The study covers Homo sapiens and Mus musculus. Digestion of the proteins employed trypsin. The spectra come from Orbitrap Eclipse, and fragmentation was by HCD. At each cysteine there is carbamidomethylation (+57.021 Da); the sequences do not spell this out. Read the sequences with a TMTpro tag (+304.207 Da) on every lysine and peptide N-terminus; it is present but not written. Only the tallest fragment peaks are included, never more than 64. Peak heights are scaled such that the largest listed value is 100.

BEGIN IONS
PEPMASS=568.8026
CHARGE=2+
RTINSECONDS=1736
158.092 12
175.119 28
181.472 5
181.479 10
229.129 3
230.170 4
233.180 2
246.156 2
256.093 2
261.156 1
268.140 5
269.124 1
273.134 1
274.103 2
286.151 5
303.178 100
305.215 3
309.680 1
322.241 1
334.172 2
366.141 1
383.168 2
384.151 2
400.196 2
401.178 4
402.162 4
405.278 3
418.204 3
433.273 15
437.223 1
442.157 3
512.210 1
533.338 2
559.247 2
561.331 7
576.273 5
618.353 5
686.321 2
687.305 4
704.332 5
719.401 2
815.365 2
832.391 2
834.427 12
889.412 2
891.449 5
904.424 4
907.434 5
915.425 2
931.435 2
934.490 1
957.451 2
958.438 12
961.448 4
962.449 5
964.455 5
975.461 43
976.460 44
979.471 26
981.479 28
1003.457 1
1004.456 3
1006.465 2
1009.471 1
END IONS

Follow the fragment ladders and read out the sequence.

The precursor ion at m/z 568.8026 carries charge 2+, so its neutral mass is 1135.591 Da.

The y series is read from the C-terminus and starts from water plus a proton (19.018):
y1 175.119: +156.101 = R
y2 246.156: +71.037 = A
y3 303.178: +57.022 = G
y4 418.204: +115.026 = D
y6 576.273: +158.069 = a gap that could be A + S, or G + T
y7 704.332: +128.059 = Q
The whole peptide (MH+) lies 432.27 above the last y ion, matching Q with the terminal +304.21

b ladder from the N-terminus, baseline proton = 1.007:
b1 433.273: +432.266 = Q with the terminal +304.21
b2 561.331: +128.058 = Q
b3 618.353: +57.022 = G
b4 719.401: +101.048 = T
b5 834.427: +115.026 = D
b6 891.449: +57.022 = G
Interval from the last b ion to the full peptide (MH+ less H2O): 227.14 = a gap that could be A + R, or L/I + N, or Q + V

The assignment is QQGTDGAR, and calculation gives its mass as 1135.591 Da.

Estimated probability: 0.99
Fragment matches:
y1+	175.119
y2+	246.156
y3+	303.178
y4+	418.204
y6+	576.273
y7+	704.332
b1+	433.273
b2+	561.331
b3+	618.353
b4+	719.401
b5+	834.427
b6+	891.449
y1-NH3+	158.092
y2-NH3+	229.129
y3-NH3+	286.151
y4-H2O+	400.196
y4-NH3+	401.178
y6-NH3+	559.247
y7-H2O+	686.321
y7-NH3+	687.305
a1+	405.278
a2+	533.338
internal GTD-H2O	256.093
internal GTD	274.103
internal QGTD	402.162
whole tag	305.215